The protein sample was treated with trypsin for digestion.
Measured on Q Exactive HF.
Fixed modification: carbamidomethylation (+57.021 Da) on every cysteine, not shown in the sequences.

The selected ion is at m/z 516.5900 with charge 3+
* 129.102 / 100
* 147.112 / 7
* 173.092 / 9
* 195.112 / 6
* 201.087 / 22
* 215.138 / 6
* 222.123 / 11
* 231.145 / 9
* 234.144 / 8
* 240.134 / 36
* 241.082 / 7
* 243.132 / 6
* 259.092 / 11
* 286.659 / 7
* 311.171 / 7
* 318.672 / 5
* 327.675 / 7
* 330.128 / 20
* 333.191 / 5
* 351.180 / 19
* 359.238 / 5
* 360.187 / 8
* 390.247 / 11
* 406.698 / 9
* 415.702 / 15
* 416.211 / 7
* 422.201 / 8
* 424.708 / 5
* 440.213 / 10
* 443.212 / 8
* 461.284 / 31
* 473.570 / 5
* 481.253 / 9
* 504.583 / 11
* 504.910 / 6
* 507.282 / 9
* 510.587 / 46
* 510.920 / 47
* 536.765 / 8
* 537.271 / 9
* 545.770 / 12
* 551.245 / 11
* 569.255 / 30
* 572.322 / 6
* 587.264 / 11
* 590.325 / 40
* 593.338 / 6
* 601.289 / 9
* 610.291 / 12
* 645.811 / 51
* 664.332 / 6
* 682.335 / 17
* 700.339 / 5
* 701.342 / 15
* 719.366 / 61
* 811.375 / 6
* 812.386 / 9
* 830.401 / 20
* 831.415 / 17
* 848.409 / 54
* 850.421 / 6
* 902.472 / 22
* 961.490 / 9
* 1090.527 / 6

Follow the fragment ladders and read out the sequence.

The precursor at m/z 516.5900 with charge 3+ has a neutral mass of 1546.748 Da.

y ions: C-terminus first, starting mass water plus a proton (19.018):
y1 147.112: +128.094 = K
y2 234.144: +87.032 = S
y3 390.247: +156.103 = R
y4 461.284: +71.037 = A
y5 590.325: +129.041 = E
y6 719.366: +129.041 = E
y7 848.409: +129.043 = E
y8 961.490: +113.081 = L/I
y9 1090.527: +129.037 = E
Last y ion to whole peptide (MH+): 457.23 = a gap (residues unknown)

Sequence with mass gaps: [457.23 Da]ELEEEARSK. L = Leu or Ile.

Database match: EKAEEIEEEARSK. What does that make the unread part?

The gap of 457.23 is EKAE, calculated 457.217.
Total: 1546.747 Da calculated, 1546.748 Da from the precursor.

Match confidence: 0.99
Labelled peaks: 147.112 [y1 +K], 234.144 [y2 +S], 390.247 [y3 +R], 461.284 [y4 +A], 231.145 [y4++], 590.325 [y5 +E], 719.366 [y6 +E], 360.187 [y6++], 848.409 [y7 +E], 424.708 [y7++], 961.490 [y8 +I], 481.253 [y8++], 1090.527 [y9 +E], 545.770 [y9++], 610.291 [y10++ +E], 645.811 [y11++ +A], 587.264 [b5], 129.102 [y1-H2O], 286.659 [y5-H2O++], 351.180 [y6-H2O++], 830.401 [y7-H2O], 415.702 [y7-H2O++], 536.765 [y9-H2O++], 601.289 [y10-H2O++], 701.342 [y12-NH3++], 240.134 [b2-H2O], 311.171 [b3-H2O], 440.213 [b4-H2O], 569.255 [b5-H2O], 682.335 [b6-H2O], 811.375 [b7-H2O], 510.587 [precursor-H2O+++], 173.092 [int. AE-CO], 201.087 [int. AE], 215.138 [int. EI-CO], 241.082 [int. EE-H2O], 243.132 [int. EI], 259.092 [int. EE], 330.128 [int. AEE], 443.212 [int. AEEI], 510.920 [precursor-H2O+++ iso1], 537.271 [y9-H2O++ iso1]